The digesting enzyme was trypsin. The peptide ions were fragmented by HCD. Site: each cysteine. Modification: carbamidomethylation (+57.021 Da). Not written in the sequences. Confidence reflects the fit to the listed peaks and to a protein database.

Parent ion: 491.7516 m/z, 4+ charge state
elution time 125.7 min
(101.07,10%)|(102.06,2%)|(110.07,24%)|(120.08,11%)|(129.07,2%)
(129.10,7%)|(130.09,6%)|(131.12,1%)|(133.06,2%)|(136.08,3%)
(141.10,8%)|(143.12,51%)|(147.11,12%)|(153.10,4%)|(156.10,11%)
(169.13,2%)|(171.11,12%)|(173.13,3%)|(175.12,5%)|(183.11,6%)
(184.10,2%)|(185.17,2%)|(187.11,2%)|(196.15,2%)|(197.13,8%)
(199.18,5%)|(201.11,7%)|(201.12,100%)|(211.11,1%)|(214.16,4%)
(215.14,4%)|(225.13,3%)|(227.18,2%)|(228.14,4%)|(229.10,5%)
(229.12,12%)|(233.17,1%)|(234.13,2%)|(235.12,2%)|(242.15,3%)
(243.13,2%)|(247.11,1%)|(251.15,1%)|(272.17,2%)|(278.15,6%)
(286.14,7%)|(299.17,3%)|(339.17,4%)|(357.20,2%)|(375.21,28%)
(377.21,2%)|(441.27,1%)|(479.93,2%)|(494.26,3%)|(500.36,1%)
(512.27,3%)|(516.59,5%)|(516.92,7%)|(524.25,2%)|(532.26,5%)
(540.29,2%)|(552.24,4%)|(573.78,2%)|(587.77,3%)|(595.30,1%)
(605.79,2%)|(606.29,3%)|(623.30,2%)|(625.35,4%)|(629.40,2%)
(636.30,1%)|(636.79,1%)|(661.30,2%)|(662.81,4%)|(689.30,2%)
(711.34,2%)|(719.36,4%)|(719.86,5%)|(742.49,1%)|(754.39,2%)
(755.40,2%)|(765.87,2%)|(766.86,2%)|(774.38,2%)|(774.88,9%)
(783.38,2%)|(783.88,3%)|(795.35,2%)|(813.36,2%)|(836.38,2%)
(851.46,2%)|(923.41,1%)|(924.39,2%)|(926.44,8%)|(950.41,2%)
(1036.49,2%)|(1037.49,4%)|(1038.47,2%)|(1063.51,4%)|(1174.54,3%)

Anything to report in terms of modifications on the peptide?
Negative.

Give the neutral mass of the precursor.
A neutral mass of 1962.977 Da follows from (m/z − 1.00728) × 4.

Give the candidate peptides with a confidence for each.
DIGLQINFHGDELHPMK
Estimated confidence: 99%
Also possible: -

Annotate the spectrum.
y1 at 147.11, y2 at 278.15, y3 at 375.21, y4 at 512.27, y5 at 625.35, y8 at 926.44, y9 at 1063.51, y9^2+ at 532.26, y11^2+ at 662.81, y12^2+ at 719.36, y13^2+ at 783.38, b2 at 229.12, b3 at 286.14, b11^2+ at 605.79, y1-18 at 129.10, y1-17 at 130.09, y3-18 at 357.20, y4-18 at 494.26, y13-18^2+ at 774.38, y13-17^2+ at 774.88, b2-18 at 211.11, a2 at 201.12, internal IG-28 at 143.12, internal IG at 171.11, internal PM-28 at 201.11, internal LQ-28 at 214.16, internal EL-28 at 215.14, internal EL-18 at 225.13, internal IN at 228.14, internal PM at 229.10, internal HP at 235.12, internal LQ at 242.15, internal EL at 243.13, internal LH at 251.15, internal GLQ at 299.17, Imm-Q at 101.07, Imm-E at 102.06, Imm-H at 110.07, Imm-F at 120.08, b11^2+ iso1 at 606.29, y12^2+ iso1 at 719.86, y13^2+ iso1 at 783.88

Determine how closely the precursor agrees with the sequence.
Theoretical m/z 491.7478; mass error +7.7 ppm.